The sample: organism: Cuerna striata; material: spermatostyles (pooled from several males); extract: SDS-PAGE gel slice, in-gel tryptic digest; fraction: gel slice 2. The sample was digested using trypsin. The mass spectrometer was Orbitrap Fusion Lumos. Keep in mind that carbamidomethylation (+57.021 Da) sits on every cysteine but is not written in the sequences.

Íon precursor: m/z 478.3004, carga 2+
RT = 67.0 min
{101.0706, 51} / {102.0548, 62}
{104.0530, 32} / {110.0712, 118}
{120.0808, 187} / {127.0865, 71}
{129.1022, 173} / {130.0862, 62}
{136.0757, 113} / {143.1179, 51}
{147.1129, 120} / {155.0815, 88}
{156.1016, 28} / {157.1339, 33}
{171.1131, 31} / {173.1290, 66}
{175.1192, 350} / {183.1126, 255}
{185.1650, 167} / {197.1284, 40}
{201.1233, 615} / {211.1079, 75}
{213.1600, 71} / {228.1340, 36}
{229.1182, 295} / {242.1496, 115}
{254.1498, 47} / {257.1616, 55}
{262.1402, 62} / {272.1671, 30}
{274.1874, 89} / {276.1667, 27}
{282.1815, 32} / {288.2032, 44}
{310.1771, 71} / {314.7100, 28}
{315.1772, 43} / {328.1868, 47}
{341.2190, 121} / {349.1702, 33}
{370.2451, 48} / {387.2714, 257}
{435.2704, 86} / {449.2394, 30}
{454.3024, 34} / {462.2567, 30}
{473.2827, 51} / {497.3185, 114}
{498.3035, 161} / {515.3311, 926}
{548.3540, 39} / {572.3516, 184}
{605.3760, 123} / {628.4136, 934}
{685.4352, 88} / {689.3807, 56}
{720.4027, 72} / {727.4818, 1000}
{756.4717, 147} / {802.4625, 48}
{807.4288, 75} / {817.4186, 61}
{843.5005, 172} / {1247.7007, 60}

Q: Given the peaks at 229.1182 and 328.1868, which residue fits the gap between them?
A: The distance between the peaks is 99.0686, which fits the residue mass of valine (V), 99.0684.

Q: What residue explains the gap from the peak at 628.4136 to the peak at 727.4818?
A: With a residue mass of 99.0684, valine (V) matches the gap of 99.0682.

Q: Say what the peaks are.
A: y1+ +R 175.12; y2+ +V 274.19; y3+ +I 387.27; y4+ +Q 515.33; y5+ +I 628.41; y5++ 314.71; y6+ +V 727.48; b2+ +EV 229.12; b3+ +V 328.19; y2-NH3+ 257.16; y3-NH3+ 370.25; y4-H2O+ 497.32; y4-NH3+ 498.30; b2-H2O+ 211.11; b3-H2O+ 310.18; a1+ 102.05; a2+ 201.12; internal VI-CO 185.17; internal VI 213.16; internal IQ 242.15; internal VIQ 341.22; internal VIQI 454.30; Q immonium 101.07

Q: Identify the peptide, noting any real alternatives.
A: EVVIQIVR
How sure: very high, 99%
Runners-up: nothing close
Likely interfering peptide: LSAIVNLAR/2 at m/z 478.80, with y4+ 473.28; y5+ 572.35; y6+ 685.44; y7+ 756.47; y8+ 843.50